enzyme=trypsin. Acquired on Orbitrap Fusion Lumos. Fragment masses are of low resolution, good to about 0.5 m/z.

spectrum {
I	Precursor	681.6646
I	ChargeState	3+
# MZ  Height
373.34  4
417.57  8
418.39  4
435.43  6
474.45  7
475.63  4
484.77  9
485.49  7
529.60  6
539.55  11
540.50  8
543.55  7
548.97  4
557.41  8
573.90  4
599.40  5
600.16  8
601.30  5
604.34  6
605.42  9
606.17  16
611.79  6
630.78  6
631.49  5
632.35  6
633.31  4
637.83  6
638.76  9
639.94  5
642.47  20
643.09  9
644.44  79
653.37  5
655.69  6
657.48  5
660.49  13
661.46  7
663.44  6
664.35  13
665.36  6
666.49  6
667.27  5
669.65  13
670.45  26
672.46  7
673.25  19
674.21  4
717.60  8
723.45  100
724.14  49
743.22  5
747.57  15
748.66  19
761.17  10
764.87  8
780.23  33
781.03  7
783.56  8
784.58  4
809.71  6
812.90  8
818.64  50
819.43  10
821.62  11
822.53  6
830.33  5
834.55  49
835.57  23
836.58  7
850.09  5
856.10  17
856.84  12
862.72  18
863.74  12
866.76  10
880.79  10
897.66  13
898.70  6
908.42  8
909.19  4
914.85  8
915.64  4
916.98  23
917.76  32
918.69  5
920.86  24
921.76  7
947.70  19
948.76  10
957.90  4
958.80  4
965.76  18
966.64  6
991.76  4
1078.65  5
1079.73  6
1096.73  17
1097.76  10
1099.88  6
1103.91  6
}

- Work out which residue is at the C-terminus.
  That is lysine (K).

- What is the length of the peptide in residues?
  19 residues long.

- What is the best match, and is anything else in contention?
    LPTDDQLNAQISSGFHDGK 0.99

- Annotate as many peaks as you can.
  474.45 = y9^2; 605.42 = b11^2; 642.47 = y6-18 or a6; 644.44 = y18^3; 660.49 = y6; 661.46 = y6 iso1; 670.45 = b6; 747.57 = y7; 783.56 = b7; 784.58 = b7 iso1; 834.55 = y8; 835.57 = y8 iso1; 866.76 = y16^2; 897.66 = b8; 898.70 = b8 iso1; 916.98 = y17^2; 920.86 = b17^2; 947.70 = y9; 948.76 = y9 iso1; 965.76 = y18^2; 1096.73 = b10; 1097.76 = b10 iso1

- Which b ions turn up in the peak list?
  b6, b7, b8, b10, b11 and b17.

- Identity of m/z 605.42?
  The peak at m/z 605.42 is assigned to b11^2, which represents the first 11 residues (LPTDDQLNAQI), charge 2+.

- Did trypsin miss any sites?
  Missed cleavages: none.

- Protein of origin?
  Eukaryotic translation initiation factor 5A (SELMODRAFT_142541, D8R032), residues 117 to 135.